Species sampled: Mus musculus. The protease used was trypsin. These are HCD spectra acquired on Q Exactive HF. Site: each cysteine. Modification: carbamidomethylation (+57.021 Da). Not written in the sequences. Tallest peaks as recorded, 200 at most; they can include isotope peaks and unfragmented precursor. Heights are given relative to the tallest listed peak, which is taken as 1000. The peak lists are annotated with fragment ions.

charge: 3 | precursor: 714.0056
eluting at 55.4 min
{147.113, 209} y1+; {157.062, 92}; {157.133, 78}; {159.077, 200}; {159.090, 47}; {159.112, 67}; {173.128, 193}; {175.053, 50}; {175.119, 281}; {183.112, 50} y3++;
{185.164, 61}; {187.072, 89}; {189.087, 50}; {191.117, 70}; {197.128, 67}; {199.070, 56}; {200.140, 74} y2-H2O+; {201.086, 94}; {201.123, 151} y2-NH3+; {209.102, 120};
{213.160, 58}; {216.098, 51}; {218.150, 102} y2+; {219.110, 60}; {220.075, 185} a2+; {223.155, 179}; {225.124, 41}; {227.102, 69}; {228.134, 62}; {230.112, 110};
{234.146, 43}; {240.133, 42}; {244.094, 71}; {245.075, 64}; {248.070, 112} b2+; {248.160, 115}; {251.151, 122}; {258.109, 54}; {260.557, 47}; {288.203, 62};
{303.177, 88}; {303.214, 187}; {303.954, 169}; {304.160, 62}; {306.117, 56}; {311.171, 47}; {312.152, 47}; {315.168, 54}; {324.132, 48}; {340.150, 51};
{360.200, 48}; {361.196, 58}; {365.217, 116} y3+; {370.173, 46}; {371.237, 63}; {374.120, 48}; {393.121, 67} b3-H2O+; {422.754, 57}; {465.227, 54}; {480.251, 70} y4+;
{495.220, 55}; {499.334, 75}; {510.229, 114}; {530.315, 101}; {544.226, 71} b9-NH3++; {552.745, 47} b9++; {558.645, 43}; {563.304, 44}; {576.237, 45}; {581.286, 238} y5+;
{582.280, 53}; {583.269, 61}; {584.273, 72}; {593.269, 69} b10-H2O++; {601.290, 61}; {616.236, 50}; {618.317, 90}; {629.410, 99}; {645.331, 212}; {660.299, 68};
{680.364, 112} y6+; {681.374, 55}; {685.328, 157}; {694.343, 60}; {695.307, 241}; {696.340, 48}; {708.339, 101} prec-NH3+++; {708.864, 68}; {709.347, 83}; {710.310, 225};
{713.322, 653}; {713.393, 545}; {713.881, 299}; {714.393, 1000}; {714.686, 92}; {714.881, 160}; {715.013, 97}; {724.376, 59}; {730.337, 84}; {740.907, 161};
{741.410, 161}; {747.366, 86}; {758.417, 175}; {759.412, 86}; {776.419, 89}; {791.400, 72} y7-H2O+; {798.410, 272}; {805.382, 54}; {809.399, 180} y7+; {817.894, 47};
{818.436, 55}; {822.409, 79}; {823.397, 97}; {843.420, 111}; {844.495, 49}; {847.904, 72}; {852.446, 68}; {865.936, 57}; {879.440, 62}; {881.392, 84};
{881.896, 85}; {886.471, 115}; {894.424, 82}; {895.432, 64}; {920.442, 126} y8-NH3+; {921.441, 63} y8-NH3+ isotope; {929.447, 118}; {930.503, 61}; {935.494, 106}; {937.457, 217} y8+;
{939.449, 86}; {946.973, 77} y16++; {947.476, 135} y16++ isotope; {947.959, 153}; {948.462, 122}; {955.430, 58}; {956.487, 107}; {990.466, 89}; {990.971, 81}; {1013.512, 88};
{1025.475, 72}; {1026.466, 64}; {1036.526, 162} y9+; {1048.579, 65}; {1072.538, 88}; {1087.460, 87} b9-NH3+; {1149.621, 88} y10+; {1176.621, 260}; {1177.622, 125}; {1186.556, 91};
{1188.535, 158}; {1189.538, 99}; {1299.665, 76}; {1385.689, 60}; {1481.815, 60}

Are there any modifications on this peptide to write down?
Modifications to report: none.

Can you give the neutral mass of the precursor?
The m/z less the proton mass (1.00728), all multiplied by 3, is 2138.995 Da.

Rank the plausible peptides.
CSYDEHAKLVQEVTDFAK 0.99

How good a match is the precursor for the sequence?
The computed m/z is 714.0054; the error is therefore +0.3 ppm.

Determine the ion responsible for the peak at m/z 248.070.
m/z 248.070 is identified as b2+, representing the first 2 residues (CS), charge 1+.